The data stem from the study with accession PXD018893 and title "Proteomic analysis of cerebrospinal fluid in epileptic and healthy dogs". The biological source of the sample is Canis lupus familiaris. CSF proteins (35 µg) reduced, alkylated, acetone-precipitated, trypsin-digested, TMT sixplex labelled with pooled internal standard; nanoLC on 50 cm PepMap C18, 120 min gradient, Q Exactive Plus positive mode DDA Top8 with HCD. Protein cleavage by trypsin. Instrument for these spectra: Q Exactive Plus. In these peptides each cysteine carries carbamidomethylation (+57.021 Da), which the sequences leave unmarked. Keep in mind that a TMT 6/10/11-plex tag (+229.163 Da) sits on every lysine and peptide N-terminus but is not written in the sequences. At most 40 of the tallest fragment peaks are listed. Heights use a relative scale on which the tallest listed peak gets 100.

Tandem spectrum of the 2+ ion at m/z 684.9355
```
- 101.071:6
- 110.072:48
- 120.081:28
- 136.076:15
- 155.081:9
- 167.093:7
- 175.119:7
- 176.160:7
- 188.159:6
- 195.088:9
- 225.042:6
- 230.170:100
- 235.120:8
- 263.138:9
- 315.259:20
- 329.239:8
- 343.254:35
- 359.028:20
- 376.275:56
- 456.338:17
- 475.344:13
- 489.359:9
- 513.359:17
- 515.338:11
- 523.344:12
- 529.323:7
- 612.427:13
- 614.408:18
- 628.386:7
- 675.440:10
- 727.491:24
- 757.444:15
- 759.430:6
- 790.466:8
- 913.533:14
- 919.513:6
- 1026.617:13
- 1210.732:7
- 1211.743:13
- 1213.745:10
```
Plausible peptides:
* LLGVAYFK (prob. 0.99)
Chemical formula: C62[13C]8H111N11[15N]2O14
Precursor mass error: -1.3 ppm
Intensity explained: 54%
Backbone bonds with an ion: 6 of 7
Neutral mass: 1367.856 Da
Termini: one end was not made by the enzyme
Order not shown by the fragments: A5-Y6
Peak labels:
376.275 y1
523.344 y2
757.444 y4
913.533 y6
1026.617 y7
343.254 b1
456.338 b2
513.359 b3
612.427 b4
315.259 a1
120.081 imm. F
136.076 imm. Y
230.170 intact tag